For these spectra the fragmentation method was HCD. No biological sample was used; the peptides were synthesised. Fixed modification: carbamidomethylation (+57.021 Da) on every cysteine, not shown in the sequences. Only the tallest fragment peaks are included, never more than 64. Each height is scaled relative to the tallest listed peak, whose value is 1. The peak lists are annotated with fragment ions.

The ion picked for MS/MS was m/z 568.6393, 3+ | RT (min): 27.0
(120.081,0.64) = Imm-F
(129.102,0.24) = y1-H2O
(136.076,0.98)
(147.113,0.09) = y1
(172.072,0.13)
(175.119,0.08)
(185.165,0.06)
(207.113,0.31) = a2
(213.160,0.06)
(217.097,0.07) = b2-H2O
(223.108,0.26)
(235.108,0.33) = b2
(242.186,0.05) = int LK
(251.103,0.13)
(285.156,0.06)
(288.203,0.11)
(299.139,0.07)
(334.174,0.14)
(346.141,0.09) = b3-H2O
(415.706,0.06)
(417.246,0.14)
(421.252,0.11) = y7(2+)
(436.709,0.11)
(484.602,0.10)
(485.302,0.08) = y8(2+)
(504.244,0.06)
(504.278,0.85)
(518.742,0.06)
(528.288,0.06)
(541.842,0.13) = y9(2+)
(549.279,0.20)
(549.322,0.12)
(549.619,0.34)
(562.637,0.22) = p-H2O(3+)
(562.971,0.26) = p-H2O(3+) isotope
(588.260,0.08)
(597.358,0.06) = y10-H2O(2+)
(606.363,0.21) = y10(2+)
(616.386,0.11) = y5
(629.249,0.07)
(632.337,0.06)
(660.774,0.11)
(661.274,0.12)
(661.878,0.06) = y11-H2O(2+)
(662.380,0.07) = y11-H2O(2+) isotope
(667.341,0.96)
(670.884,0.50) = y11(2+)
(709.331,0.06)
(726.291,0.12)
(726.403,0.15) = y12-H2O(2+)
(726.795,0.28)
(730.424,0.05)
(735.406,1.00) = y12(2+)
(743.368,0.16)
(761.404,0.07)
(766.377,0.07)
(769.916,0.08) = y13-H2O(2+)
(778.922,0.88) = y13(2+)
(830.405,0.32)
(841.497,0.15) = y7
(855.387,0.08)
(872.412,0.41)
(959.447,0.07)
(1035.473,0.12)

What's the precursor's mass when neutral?
Take the m/z, subtract 1.00728, multiply what remains by 3, and you get 1702.896 Da.

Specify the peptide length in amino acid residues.
Residues: 14.

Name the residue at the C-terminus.
It is lysine (K).

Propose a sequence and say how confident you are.
1) FSEEELKPQPMIKK [99%]

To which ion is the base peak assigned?
m/z 735.406 is assigned as y12(2+), that is, the last 12 residues (EEELKPQPMIKK), charge 2+.

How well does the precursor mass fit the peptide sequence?
The m/z should be 568.6394 in theory, so the error is -0.2 ppm.

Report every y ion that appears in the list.
y1, y5, y7, y8, y9, y10, y11, y12 and y13.

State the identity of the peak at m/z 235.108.
The peak at m/z 235.108 is assigned to b2, which represents the first 2 residues (FS), charge 1+.